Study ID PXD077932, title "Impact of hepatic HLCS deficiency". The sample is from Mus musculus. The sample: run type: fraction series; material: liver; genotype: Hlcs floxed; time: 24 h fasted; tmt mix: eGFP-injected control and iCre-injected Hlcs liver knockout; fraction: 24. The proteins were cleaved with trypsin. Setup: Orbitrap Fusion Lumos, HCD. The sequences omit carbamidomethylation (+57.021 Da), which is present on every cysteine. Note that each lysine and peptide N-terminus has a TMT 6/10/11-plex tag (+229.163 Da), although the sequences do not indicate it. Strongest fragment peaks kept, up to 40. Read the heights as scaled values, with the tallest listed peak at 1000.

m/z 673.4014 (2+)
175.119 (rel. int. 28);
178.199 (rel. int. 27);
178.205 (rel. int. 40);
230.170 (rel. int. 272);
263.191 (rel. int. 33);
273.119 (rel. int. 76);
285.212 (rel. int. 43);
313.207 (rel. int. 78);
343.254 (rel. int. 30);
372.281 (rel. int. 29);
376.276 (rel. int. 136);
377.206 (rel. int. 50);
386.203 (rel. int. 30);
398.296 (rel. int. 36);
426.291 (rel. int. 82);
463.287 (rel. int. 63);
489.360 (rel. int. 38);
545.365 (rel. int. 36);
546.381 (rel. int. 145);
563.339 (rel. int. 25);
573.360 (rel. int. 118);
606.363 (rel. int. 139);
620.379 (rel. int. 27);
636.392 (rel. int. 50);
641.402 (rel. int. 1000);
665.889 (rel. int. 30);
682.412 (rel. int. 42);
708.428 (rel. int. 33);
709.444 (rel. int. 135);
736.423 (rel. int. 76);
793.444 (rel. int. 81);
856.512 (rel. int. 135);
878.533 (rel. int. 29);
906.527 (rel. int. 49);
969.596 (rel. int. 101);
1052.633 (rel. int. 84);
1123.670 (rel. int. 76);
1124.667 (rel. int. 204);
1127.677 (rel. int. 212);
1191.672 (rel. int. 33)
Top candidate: M[Oxidation]LFYGLK
Confidence: very high, 99%
Other contenders: none
Modifications: oxidation on M1; Molecular formula: C59[13C]8H106N10[15N]2O14S; Theoretical neutral mass: 1344.7881 Da; Error: +0.1 ppm; Bonds covered: 6 of 6; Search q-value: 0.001; Species: Mus musculus; Residues whose order the peaks leave open: none
Fragment assignments: 230.170 intact tag; 376.276 y1; 377.206 b1; 426.291 b2-CH4SO; 489.360 y2; 546.381 y3; 573.360 b3-CH4SO; 641.402 precursor-CH4SO^2; 709.444 y4; 736.423 b4-CH4SO; 793.444 b5-CH4SO; 856.512 y5; 906.527 b6-CH4SO; 969.596 y6